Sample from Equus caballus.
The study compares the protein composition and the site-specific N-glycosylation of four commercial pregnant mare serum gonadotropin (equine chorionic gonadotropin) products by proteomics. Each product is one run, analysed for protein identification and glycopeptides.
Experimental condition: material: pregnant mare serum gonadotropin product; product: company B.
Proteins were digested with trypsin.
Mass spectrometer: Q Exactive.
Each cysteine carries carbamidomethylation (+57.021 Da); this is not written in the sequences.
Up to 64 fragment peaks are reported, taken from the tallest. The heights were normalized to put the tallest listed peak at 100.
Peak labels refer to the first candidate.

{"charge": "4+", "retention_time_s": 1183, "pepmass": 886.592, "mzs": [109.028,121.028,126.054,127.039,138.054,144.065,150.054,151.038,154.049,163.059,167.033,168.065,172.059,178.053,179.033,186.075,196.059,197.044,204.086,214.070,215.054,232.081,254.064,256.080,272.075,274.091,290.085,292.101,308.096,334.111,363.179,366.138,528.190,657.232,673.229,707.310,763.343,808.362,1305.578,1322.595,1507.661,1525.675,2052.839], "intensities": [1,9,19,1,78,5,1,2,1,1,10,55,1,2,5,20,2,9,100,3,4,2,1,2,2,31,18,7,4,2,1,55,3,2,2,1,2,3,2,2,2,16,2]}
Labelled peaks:
m/z 204.09: oxonium HexNAc
m/z 138.05: oxonium HexNAc fragment
m/z 168.07: oxonium HexNAc-2H2O
m/z 366.14: oxonium HexHexNAc
m/z 274.09: oxonium NeuAc-H2O
m/z 186.08: oxonium HexNAc-H2O
m/z 290.09: oxonium NeuGc-H2O
m/z 1525.68: Y1
m/z 292.10: oxonium NeuAc
m/z 144.07: oxonium HexNAc fragment
m/z 308.10: oxonium NeuGc
m/z 808.36: y7
m/z 528.19: oxonium Hex2HexNAc
m/z 1322.60: Y0
m/z 657.23: oxonium HexHexNAcNeuAc
m/z 763.34: Y1²⁺
m/z 2052.84: Y4
m/z 707.31: y6
m/z 363.18: y3
Leading candidate: EN[+2220.7674]GTITTNEMGR
P(correct): 90%
Not ruled out: n/a
PTMs: an N-glycan of composition HexNAc4Hex5NeuAc1NeuGc1 on N2
Chemical formula: C135H223N23O84S
Cleavages seen: 3 of 11
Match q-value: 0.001
Protein's organism: Equus caballus
Measured neutral mass: 3542.339 Da
Stretches of unproven order: E1-I5, T7-E9, M10-R12